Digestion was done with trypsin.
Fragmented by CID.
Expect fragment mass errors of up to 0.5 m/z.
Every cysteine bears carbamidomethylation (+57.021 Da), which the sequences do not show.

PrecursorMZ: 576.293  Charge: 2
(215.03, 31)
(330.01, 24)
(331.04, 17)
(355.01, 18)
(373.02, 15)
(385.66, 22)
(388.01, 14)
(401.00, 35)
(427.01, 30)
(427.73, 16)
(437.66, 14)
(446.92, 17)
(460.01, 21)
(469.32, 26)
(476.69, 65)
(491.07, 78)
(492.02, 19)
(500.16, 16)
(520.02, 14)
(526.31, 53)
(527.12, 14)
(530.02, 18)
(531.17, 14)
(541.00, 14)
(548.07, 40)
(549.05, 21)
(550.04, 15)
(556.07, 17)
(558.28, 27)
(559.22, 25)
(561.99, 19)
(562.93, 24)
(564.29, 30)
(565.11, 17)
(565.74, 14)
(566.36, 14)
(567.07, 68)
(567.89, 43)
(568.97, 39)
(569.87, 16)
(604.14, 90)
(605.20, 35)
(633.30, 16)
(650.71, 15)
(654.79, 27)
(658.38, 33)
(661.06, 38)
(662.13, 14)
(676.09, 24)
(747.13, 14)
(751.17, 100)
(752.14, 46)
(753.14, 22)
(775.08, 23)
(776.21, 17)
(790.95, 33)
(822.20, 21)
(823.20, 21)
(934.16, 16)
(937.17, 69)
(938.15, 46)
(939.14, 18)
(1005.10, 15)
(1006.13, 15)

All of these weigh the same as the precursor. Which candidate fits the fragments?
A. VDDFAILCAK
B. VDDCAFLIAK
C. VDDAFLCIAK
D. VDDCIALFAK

Candidate C, VDDAFLCIAK.

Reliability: almost certain
Assigned peaks: 215.03 is b2 | 330.01 is b3 | 331.04 is y3 | 373.02 is a4 | 401.00 is b4 | 491.07 is y4 | 492.02 is y4 isotope | 520.02 is a5 | 530.02 is b5-H2O | 548.07 is b5 | 567.07 is precursor-H2O^2 | 604.14 is y5 | 605.20 is y5 isotope | 661.06 is b6 | 662.13 is b6 isotope | 751.17 is y6 | 752.14 is y6 isotope | 822.20 is y7 | 934.16 is b8 | 937.17 is y8 | 938.15 is y8 isotope